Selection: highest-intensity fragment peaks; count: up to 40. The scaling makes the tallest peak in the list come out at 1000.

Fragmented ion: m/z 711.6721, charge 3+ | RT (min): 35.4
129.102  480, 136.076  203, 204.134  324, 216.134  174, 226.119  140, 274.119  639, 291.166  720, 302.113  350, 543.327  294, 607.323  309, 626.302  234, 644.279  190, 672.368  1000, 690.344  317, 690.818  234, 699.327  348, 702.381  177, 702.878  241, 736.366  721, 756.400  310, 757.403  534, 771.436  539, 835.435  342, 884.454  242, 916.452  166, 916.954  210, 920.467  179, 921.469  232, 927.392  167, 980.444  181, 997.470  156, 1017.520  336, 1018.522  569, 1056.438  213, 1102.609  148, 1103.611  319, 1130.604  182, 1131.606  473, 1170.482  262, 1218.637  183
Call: DWADRPGEENKVEAITM[+15.9949]R
Estimated confidence: high
Modified residues: oxidation on M17
Chemical formula: C89H141N27O32S
Intensity explained: 50%
Bonds covered: 8 of 17
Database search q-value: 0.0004
From protein: Multidrug efflux pump subunit AcrB (acrB, P31224)
Protein positions: 633-650
Taxon: Escherichia coli
Observed mass: 2131.994 Da
Marked peaks: y6-CH4SO = 672.368; y6 = 736.366; a2 = 274.119; y7-CH4SO = 771.436; b2 = 302.113; b12(2+) = 699.327; y7 = 835.435; precursor-CH4SO(3+) = 690.344; y5 = 607.323; y5-CH4SO = 543.327; b10 = 1170.482; y16-CH4SO(2+) = 884.454; b12-NH3(2+) = 690.818; b9 = 1056.438; y16(2+)+i = 916.954; b5 = 644.279; b8 = 927.392; y16(2+) = 916.452

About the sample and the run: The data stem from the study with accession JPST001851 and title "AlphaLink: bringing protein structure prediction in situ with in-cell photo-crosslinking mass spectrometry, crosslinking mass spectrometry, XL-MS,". Sample source (organism): Escherichia coli. Photo-leucine labelled E. coli UV-crosslinked in cells; membrane enrichment, SDS-PAGE in-gel trypsin digestion, SCX then SEC fractionation; C18 nanoLC on Orbitrap Fusion Lumos, DDA, decision-tree HCD, Orbitrap MS2. Recorded for this sample: run type: fraction series; strain: K12; material: cells; treatment: photo-leucine labelling and in-cell UV crosslinking; dose: 0.75 mM photo-leucine; time: 22 h growth; medium: M9 minimal medium with 0.2% glucose; extract: membrane fraction, crosslinked peptides enriched by SCX and SEC; fraction: SCX20_SEC10. Digestion of the proteins employed trypsin. Note that the instrument was Orbitrap Fusion Lumos.